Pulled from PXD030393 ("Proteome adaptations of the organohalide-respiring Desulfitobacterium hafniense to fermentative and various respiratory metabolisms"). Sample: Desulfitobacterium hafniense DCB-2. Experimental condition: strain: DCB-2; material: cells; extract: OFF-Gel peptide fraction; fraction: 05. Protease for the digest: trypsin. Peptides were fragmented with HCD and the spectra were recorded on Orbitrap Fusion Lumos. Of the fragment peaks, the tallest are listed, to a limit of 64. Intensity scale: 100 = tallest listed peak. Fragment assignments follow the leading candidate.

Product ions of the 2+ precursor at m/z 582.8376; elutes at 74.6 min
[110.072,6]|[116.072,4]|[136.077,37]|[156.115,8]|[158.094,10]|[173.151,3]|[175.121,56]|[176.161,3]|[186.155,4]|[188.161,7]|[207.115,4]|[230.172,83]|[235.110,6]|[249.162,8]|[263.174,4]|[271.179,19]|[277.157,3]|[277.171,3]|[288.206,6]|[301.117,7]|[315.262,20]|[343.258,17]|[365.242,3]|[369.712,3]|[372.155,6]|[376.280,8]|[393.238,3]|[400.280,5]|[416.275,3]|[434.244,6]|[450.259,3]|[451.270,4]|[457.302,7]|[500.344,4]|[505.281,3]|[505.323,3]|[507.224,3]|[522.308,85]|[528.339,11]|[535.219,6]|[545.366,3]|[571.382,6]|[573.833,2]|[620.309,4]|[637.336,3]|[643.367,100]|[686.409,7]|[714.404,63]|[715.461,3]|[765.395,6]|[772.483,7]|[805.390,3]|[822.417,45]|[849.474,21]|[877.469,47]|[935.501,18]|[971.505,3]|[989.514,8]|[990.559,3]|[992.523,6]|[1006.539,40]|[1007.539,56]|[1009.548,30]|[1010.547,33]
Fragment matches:
175.121  y1 +R
288.206  y2 +I
451.270  y3 +Y
522.308  y4 +A
637.336  y5 +D
765.395  y7 +GA
822.417  y8 +G
343.258  b1 +[+229.1629]-I
400.280  b2 +G
457.302  b3 +G
528.339  b4 +A
643.367  b5 +D
714.404  b6 +A
877.469  b7 +Y
990.559  b8 +I
158.094  y1-NH3
271.179  y2-NH3
434.244  y3-NH3
505.281  y4-NH3
620.309  y5-NH3
805.390  y8-NH3
315.262  a1
500.344  a4
686.409  a6
849.474  a7
573.833  p-H2O++
207.115  internal AY-CO
235.110  internal AY
249.162  internal YI-CO
277.157  internal YI
301.117  internal GGAD
136.077  immonium Y
230.172  whole tag
Hits: {"[+229.1629]-IGGADAYIR": "99%"}
PTMs: a TMT 6/10/11-plex tag on the N-terminus
Formula: C49[13C]4H86N13[15N]O15
Monoisotopic mass: 1163.6502 Da
Mass error: +9.0 ppm
Backbone bonds with an ion: 8 of 8
Protein match: Ig domain protein (Dhaf_4481, B8FWI4)
Organism: Desulfitobacterium hafniense